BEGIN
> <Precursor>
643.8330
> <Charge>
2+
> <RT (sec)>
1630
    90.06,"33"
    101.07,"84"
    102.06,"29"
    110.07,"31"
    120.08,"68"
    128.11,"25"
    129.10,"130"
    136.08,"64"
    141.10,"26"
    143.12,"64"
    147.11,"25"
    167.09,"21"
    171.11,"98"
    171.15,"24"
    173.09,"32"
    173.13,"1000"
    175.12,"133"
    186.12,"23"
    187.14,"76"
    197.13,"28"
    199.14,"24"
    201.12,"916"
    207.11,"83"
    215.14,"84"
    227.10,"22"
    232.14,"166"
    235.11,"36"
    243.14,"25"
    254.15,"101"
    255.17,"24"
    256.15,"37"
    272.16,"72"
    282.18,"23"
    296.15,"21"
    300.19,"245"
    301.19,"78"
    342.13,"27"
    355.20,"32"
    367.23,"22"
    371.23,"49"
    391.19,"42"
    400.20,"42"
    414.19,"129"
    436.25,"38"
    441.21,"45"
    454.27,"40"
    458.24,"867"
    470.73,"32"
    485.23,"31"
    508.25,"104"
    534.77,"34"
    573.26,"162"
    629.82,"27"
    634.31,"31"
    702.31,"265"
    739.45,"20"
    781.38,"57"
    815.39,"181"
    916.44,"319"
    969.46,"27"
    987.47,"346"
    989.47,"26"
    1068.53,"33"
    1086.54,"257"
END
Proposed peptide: TVVATLEDPEGR, 0.99
Modifications: none | Chemical formula: C54H91N15O21 | Theoretical neutral mass: 1285.6514 Da | Precursor mass error: +0.0 ppm | Bond coverage: 9 of 11 | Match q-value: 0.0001 | Taxon: Myxococcus xanthus | Neutral mass: 1285.651 Da | Residues whose order the peaks leave open: T1-V2, P9-E10
Assigned peaks: 102.06 [imm E] | 143.12 [internal VA-CO] | 171.11 [internal VA] | 171.15 [internal VV-CO] | 173.09 [internal AT] | 173.13 [a2] | 175.12 [y1] | 187.14 [internal TL-CO] | 197.13 [internal TL-H2O] | 199.14 [internal VV] | 201.12 [b2] | 215.14 [internal TL] | 227.10 [internal PE] | 232.14 [y2] | 243.14 [internal LE] | 254.15 [internal VAT-H2O] | 272.16 [internal VAT] | 282.18 [b3-H2O] | 300.19 [b3] | 342.13 [internal EDP] | 371.23 [b4] | 441.21 [y4-NH3] | 454.27 [b5-H2O] | 458.24 [y4] | 485.23 [y9-H2O^2] | 534.77 [y10-H2O^2] | 573.26 [y5] | 702.31 [y6] | 815.39 [y7] | 916.44 [y8] | 969.46 [y9-H2O] | 987.47 [y9] | 1068.53 [y10-H2O] | 1086.54 [y10]

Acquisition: Taxon: Myxococcus xanthus DK 1622. Sample details: strain: DK1622 derivative. Proteolysis was carried out with trypsin. MS/MS acquired on Q Exactive.